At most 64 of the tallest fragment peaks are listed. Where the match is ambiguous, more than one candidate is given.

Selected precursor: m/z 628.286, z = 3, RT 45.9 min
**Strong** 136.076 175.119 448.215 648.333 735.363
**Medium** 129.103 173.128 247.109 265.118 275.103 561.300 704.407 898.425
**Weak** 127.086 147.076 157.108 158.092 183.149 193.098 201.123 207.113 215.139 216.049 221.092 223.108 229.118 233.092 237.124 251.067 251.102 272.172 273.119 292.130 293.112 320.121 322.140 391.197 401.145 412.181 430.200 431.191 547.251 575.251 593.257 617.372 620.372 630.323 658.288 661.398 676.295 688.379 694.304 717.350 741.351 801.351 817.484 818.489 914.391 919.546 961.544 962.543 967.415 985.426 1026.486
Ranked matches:
* EDKGYTYGAYSSIGTDR - near certain, 99%
Elemental formula: C81H119N21O31
Monoisotopic mass: 1881.8381 Da
Backbone bonds with an ion: 11 of 16
Source protein: Zn-dependent peptidase (GCM10007049_28900, A0A918UUJ1)
Precursor neutral mass: 1881.836 Da
Fragment matches: 136.076 immonium Y | 448.215 y4 | 735.363 y7 | 175.119 y1 | 648.333 y6 | 561.300 y5 | 265.118 YT internal | 898.425 y8 | 247.109 YT-H2O internal | 173.128 SI-CO internal | 985.426 b9 | 630.323 y6-H2O | 1026.486 y10 | 967.415 b9-H2O | 221.092 GY internal | 193.098 GY-CO internal | 251.102 YS internal | 201.123 SI internal | 431.191 y4-NH3 | 273.119 y2-NH3 | 914.391 b8 | 676.295 b6-H2O | 158.092 y1-NH3 | 223.108 YS-CO internal | 237.124 YT-CO internal | 292.130 YGA internal | 717.350 y7-H2O | 412.181 b4-H2O | 593.257 b5 | 391.197 y3 | 694.304 b6 | 322.140 GYT internal | 157.108 y1-H2O | 575.251 b5-H2O | 233.092 YS-H2O internal

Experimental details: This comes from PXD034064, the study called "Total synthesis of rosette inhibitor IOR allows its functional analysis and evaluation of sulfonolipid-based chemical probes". Proteins were digested with trypsin.